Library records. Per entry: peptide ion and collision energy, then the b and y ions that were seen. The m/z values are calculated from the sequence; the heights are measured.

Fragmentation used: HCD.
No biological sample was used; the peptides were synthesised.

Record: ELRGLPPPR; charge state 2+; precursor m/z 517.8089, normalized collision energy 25
175.1190	10	y1
243.1339	4	b2
333.7003	6	b6++
369.2245	2	y3
382.2267	4	b7++
396.7456	4	y7++
399.2350	4	b3
453.2876	100	y8++
456.2565	1	b4
466.2773	15	y4
569.3406	10	b5
579.3613	2	y5
636.3828	7	y6
666.3933	2	b6
860.4988	4	b8

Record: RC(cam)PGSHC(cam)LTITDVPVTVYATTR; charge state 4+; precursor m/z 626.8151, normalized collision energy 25
175.1190	4	y1
306.1610	4	y5++
377.2143	6	y3
406.2191	1	y7++
428.1711	3	b7++
448.2514	18	y4
484.7131	3	b8++
499.9027	4	b13+++
504.2797	33	y9++
532.2537	7	b14+++
535.2369	10	b9++
591.7790	8	b10++
598.9590	4	b16+++
611.3148	49	y5
642.3028	4	b11++
699.8163	100	b12++
710.3832	12	y6
749.3505	92	b13++
797.8769	4	b14++
811.4308	41	y7
847.4111	10	b15++
897.9349	7	b16++
910.4993	8	y8
947.4691	3	b17++
968.4189	1	b8
1007.5520	13	y9
1497.6937	2	b13

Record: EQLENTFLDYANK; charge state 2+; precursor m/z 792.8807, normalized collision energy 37
147.1128	22	y1
258.1085	100	b2
261.1557	88	y2
332.1928	64	y3
371.1925	15	b3
495.2562	83	y4
500.2351	2	b4
610.2831	58	y5
723.3672	34	y6
870.4356	20	y7
971.4833	12	y8
1085.5262	12	y9
1214.5688	8	y10
1327.6528	7	y11

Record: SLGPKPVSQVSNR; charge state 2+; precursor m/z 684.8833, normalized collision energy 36
175.1190	5	y1
201.1234	3	b2
258.1448	2	b3
376.1939	4	y3
443.7407	3	y8++
507.7882	6	y9++
556.3146	3	y10++
584.8253	8	y11++
641.3673	2	y12++
690.3529	9	y6
789.4213	5	y7
886.4741	100	y8
1014.5691	5	y9
1111.6218	4	y10
1168.6433	8	y11

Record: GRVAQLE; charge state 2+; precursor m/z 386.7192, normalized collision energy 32
148.0604	49	y1
214.1299	7	b2
256.6506	4	b5++
261.1445	12	y2
313.1983	6	b3
384.2354	28	b4
512.2939	100	b5
625.3780	13	b6

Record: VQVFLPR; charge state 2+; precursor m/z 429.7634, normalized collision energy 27
175.1190	6	y1
228.1343	50	b2
266.6657	2	y4++
272.1717	13	y2
327.2027	5	b3
380.2292	1	y6++
385.2558	7	y3
532.3242	42	y4
631.3926	100	y5
759.4512	7	y6